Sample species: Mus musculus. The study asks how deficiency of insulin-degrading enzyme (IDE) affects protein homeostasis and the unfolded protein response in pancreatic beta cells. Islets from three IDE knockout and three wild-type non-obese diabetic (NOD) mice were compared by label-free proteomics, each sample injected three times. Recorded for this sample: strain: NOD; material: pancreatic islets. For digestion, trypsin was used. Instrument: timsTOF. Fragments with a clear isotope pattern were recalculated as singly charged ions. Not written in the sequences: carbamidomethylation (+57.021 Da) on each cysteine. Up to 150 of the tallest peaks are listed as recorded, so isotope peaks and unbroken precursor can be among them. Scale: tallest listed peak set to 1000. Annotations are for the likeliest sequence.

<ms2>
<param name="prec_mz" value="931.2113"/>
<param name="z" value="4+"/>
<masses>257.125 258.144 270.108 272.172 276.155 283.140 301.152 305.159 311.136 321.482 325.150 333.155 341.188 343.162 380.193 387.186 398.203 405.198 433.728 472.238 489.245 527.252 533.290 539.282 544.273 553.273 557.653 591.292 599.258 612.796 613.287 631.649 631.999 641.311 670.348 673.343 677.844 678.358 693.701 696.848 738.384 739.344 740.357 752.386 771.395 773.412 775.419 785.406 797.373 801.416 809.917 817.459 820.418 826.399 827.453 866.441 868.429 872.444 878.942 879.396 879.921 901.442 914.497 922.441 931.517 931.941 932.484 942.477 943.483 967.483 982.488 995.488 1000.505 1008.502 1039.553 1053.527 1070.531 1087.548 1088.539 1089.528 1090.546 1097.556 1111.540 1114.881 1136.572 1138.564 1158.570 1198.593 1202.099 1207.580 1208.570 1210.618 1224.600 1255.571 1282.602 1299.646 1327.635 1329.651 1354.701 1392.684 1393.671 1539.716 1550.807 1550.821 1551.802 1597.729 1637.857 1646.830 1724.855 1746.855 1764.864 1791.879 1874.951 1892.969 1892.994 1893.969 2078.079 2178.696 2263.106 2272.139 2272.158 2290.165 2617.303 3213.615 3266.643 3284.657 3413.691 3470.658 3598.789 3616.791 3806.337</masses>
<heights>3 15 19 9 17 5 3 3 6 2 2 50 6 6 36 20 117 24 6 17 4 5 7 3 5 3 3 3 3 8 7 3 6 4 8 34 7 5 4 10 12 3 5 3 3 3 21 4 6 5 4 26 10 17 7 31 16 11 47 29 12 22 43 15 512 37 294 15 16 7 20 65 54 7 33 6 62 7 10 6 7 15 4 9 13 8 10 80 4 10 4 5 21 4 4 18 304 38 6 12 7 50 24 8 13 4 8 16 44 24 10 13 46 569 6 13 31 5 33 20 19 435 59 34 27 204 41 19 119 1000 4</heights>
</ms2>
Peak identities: 258.144 y2-18 | 276.155 y2 | 387.186 y3-18 | 405.198 y3 | 533.290 y4 | 544.273 y9^2 | 670.348 y5 | 771.395 y6 | 868.429 b8-17 | 872.444 y7 | 982.488 y8-18 | 1000.505 y8 | 1158.570 y10 | 1539.716 b14
Proposed peptide: FQPSRPTAQQEPDGK(+114.04)PASSPVIMASQTTHKEEK - 0.60